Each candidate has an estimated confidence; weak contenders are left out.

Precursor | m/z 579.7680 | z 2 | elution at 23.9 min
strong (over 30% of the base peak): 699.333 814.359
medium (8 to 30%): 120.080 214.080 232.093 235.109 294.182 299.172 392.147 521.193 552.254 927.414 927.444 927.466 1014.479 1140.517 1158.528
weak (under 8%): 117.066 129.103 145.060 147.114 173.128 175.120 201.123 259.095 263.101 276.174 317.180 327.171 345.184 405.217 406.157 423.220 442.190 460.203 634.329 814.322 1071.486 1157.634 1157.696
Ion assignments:
ion	m/z
a2	117.07
F immonium	120.08
y1-H2O	129.10
b2	145.06
y1	147.11
int. SL-CO	173.13
int. SL	201.12
b3-H2O	214.08
b3	232.09
int. DF-CO	235.11
int. EE	259.10
int. DF	263.10
y2	294.18
b4-H2O	327.17
int. DFE	392.15
y3-H2O	405.22
int. FEE	406.16
y3	423.22
b5-H2O	442.19
b5	460.20
y5	699.33
y6	814.36
y7	927.44
y8	1014.48
y9	1071.49
prec	1158.53
Interpretation: SGSLDFEEFK
Chance of being right: 99%
Next best: none found
Chemical formula: C52H75N11O19 | Theoretical neutral mass: 1157.5241 Da | Precursor mass error: -2.3 ppm | Intensity explained: 76% | Cleavages seen: 8 of 9 | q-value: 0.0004

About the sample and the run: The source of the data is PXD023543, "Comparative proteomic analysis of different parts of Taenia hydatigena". Organism: Taenia hydatigena. The digesting enzyme was trypsin. What were the spectra measured on? TripleTOF 5600.